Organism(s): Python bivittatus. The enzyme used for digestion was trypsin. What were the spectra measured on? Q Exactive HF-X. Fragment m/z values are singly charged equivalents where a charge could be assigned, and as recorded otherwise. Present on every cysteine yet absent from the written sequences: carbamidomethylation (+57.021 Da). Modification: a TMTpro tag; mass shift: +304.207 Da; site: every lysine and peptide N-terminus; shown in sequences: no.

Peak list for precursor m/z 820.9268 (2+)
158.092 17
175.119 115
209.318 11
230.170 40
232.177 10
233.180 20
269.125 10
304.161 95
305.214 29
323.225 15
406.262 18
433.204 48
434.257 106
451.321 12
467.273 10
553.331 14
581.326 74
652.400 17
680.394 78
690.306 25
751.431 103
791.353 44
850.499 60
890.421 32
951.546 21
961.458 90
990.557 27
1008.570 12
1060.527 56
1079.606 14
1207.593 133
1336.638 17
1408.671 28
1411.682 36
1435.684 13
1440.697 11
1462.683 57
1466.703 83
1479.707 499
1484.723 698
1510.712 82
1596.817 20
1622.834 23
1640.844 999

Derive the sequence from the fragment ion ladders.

Given a precursor m/z of 820.9268 and a charge of 2+, the neutral mass equals 1639.839 Da.

Beginning at water plus a proton (19.018), read the y ions from the C-terminus:
y1 175.119: +156.101 = R
y2 304.161: +129.042 = E
y3 433.204: +129.043 = E
y? 690.306: +257.102 = maybe A + W, or C(+57.02) + P, or E + Q; order not shown
y? 791.353: +101.047 = T
y? 890.421: +99.068 = V
y? 961.458: +71.037 = A
y? 1060.527: +99.069 = V
y? 1207.593: +147.066 = F
Step from the final y ion to the whole peptide (MH+): 433.25 = E with the terminal +304.21

The b ions, taken from the N-terminus, build up from a proton (1.007):
b1 434.257: +433.250 = E with the terminal +304.21
b2 581.326: +147.069 = F
b3 680.394: +99.068 = V
b4 751.431: +71.037 = A
b5 850.499: +99.068 = V
b6 951.546: +101.047 = T
b7 1008.570: +57.024 = G
b8 1079.606: +71.036 = A

Given the precursor mass, the b ion at 1079.606 and the y ion at 433.204 break bonds that are 129.04 apart: E

The spectrum is assigned to EFVAVTGAEEER, calculated mass 1639.838 Da.

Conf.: 99%
Matched peaks:
- 158.092: y(1)-17
- 175.119: y(1)
- 304.161: y(2)
- 305.214: cleaved tag
- 406.262: a(1)
- 433.204: y(3)
- 434.257: b(1)
- 553.331: a(2)
- 581.326: b(2)
- 652.400: a(3)
- 680.394: b(3)
- 690.306: y(6)
- 751.431: b(4)
- 791.353: y(7)
- 850.499: b(5)
- 890.421: y(8)
- 951.546: b(6)
- 961.458: y(9)
- 990.557: b(7)-18
- 1008.570: b(7)
- 1060.527: y(10)
- 1079.606: b(8)
- 1207.593: y(11)
- 1640.844: precursor